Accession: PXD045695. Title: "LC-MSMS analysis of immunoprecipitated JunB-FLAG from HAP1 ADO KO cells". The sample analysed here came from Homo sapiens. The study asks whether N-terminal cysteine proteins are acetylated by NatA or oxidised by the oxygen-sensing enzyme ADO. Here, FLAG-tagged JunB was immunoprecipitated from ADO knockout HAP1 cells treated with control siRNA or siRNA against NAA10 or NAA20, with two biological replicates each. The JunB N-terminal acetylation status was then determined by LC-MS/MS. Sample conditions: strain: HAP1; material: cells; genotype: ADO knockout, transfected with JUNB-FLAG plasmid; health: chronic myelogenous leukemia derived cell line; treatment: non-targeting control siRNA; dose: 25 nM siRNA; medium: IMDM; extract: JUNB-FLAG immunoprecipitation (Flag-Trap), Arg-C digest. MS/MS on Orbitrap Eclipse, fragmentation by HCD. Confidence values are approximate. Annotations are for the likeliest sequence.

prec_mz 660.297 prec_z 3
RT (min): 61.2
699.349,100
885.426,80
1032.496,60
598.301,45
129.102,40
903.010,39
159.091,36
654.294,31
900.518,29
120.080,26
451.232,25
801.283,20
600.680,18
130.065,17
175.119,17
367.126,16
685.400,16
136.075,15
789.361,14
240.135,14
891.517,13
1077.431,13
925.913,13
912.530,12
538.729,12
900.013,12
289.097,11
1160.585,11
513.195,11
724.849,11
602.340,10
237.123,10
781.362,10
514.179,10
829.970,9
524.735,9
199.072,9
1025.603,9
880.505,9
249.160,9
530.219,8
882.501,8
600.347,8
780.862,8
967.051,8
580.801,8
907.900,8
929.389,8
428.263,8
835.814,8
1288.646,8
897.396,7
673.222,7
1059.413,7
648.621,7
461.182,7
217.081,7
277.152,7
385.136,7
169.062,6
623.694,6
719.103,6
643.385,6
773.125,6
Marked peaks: [(175.119, "y1"), (451.232, "y3"), (598.301, "y4"), (699.349, "y5"), (885.426, "y6"), (1032.496, "y7"), (1160.585, "y8"), (580.801, "y8^2"), (1288.646, "y9"), (724.849, "y10^2"), (789.361, "y11^2"), (897.396, "y13^2"), (925.913, "y14^2"), (780.862, "y11-17^2"), (169.062, "b2-17"), (385.136, "b4-17"), (513.195, "b5-18"), (514.179, "b5-17"), (673.222, "b6-18"), (801.283, "b7-18"), (929.389, "b8-18"), (1077.431, "b9-17"), (538.729, "b9-18^2"), (654.294, "p-18^3"), (199.072, "internal SE-18"), (217.081, "internal SE"), (289.097, "internal C(cam)Q"), (120.080, "immonium F"), (159.091, "immonium W"), (781.362, "y11-17^2 M+1")]
Call: QGSEEC(cam)QKFWTFFER (0.99)
Chemical formula: C89H123N23O27S
Matched intensity: 60%
Cleavages seen: 12 of 14
Organism: Homo sapiens
Measured neutral mass: 1977.869 Da
Residues whose order the peaks leave open: S3-E4, F13-E14